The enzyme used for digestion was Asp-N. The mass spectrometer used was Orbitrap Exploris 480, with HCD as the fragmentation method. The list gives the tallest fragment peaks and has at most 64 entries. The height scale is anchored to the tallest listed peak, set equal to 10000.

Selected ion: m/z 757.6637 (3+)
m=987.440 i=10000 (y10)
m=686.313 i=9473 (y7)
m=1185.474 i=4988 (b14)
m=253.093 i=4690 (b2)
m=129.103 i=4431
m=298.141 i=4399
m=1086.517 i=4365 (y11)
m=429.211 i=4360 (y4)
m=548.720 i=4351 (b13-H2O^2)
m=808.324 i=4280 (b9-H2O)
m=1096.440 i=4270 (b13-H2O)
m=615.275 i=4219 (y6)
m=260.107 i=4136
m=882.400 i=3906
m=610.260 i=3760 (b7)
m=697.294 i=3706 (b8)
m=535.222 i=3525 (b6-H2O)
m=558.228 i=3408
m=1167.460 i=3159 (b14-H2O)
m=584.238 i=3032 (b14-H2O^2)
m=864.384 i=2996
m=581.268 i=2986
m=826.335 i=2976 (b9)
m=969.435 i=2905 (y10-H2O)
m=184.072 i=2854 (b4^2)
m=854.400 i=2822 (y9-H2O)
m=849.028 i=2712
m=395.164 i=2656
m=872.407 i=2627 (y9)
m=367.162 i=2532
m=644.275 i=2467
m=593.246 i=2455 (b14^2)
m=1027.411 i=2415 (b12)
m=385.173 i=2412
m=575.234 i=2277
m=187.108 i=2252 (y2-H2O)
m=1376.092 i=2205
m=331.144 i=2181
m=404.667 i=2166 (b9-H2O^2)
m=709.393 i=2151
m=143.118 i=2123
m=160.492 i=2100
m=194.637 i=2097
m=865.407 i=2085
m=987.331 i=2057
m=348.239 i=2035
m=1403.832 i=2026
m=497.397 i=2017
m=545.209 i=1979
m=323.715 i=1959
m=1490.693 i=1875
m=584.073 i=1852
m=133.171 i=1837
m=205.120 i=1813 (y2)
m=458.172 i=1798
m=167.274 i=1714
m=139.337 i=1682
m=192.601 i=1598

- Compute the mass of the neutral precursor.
  It is 2269.969 Da, since (m/z − 1.00728) × 3 gives that value.

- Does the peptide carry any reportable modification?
  Nope.

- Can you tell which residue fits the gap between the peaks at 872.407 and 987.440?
  The spacing comes out at 115.033. That corresponds to aspartate (D), residue mass 115.027.

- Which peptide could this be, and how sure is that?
  #1 DHGGSVGSESGGSAVDSVAGEHSVS, 99%